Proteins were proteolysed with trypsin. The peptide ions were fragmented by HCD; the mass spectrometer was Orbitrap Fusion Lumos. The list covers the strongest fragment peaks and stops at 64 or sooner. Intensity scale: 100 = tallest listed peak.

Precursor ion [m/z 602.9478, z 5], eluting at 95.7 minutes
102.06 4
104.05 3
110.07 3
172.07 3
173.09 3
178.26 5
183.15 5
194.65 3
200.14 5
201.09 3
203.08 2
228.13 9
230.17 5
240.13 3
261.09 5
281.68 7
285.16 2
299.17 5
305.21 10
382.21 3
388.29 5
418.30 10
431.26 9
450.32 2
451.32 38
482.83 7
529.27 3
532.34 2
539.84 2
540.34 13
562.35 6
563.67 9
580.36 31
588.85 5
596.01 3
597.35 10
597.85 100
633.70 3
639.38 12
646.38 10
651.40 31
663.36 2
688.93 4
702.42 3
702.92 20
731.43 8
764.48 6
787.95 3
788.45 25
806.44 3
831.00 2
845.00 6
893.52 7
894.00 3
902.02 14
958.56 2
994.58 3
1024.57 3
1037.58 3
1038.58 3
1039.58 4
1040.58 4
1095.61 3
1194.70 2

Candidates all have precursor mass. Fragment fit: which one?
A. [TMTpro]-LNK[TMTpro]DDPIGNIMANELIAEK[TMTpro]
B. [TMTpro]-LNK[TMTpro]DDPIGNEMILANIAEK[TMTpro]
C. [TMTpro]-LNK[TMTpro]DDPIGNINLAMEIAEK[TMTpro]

Choose C, [TMTpro]-LNK[TMTpro]DDPIGNINLAMEIAEK[TMTpro]. b and y ions matched to peaks: 15 for A, 14 for B and 19 for C.

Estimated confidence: 99%
Fragment ions: imm(E) 102.06; imm(M) 104.05; internal-GN 172.07; internal-AE-CO 173.09; internal-NI-CO 200.14; internal-AE 201.09; internal-AM 203.08; internal-NI 228.13; internal-ME 261.09; y2-H2O++ 281.68; internal-IGN 285.16; internal-NLA 299.17; cleaved tag 305.21; internal-PIGN 382.21; b1 418.30; y1 451.32; b3++ 482.83; b2 532.34; b4++ 540.34; y2-H2O 562.35; y2 580.36; b5-H2O++ 588.85; b5++ 597.85; b6++ 646.38; y3 651.40; internal-K[TMTpro]DD 663.36; b7++ 702.92; b8++ 731.43; y4 764.48; b9++ 788.45; b10++ 845.00; b11++ 902.02; b12++ 958.56; y6 1024.57; y7 1095.61; b5 1194.70